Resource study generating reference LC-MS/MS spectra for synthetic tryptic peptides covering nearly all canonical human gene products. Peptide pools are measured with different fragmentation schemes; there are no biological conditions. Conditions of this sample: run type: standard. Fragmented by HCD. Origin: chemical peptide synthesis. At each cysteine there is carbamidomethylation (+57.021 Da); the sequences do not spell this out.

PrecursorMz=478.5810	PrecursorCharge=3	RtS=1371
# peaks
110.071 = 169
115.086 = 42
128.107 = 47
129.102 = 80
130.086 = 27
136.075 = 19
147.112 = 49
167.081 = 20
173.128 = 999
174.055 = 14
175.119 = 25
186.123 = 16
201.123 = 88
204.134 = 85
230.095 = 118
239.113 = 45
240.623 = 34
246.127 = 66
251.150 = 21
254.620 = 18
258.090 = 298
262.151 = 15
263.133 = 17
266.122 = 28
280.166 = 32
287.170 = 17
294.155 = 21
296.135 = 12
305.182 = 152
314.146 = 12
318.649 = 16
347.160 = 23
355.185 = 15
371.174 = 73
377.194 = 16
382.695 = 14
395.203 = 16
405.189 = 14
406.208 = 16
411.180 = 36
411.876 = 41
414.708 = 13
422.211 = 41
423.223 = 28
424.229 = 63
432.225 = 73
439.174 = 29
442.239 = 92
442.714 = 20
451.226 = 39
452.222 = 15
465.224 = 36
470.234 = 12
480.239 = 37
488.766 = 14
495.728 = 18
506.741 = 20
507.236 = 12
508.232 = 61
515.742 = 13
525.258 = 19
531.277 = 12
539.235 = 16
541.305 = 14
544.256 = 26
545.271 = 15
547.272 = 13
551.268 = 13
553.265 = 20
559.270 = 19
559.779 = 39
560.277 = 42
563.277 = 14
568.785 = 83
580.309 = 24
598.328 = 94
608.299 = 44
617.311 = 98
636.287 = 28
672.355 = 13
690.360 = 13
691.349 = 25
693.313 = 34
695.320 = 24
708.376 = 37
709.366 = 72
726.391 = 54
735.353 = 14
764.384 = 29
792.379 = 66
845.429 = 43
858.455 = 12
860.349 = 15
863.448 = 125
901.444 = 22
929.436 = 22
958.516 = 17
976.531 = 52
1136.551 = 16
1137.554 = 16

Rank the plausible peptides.
  SLPCIHQGVHTGK, probability 99%

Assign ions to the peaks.
110.071 [imm(H)], 129.102 [y(1)-H2O], 130.086 [y(1)-NH3], 147.112 [y(1)], 173.128 [a(2)], 186.123 [y(2)-H2O], 201.123 [b(2)], 204.134 [y(2)], 230.095 [PC-CO internal], 239.113 [HT internal], 251.150 [IH internal], 258.090 [PC internal], 262.151 [y(5)-H2O^2], 266.122 [HQ internal], 280.166 [b(3)-H2O], 287.170 [y(3)-H2O], 294.155 [GVH internal], 296.135 [HTG internal], 305.182 [y(3)], 355.185 [y(7)-NH3^2], 371.174 [LPC internal], 395.203 [GVHT internal], 411.180 [CIH internal], 411.876 [y(11)^3], 422.211 [HQGV internal], 423.223 [y(8)-H2O^2], 424.229 [y(4)-H2O], 432.225 [y(8)^2], 442.239 [y(4)], 488.766 [y(9)^2], 508.232 [PCIH internal], 539.235 [CIHQ internal], 541.305 [y(5)], 559.779 [y(10)-H2O^2], 560.277 [y(10)-NH3^2], 568.785 [y(10)^2], 598.328 [y(6)], 608.299 [y(11)-H2O^2], 617.311 [y(11)^2], 636.287 [PCIHQ internal], 693.313 [PCIHQG internal], 708.376 [y(7)-H2O], 709.366 [y(7)-NH3], 726.391 [y(7)], 845.429 [y(8)-H2O], 863.448 [y(8)], 958.516 [y(9)-H2O], 976.531 [y(9)], 1136.551 [y(10)], 1137.554 [y(10) iso1]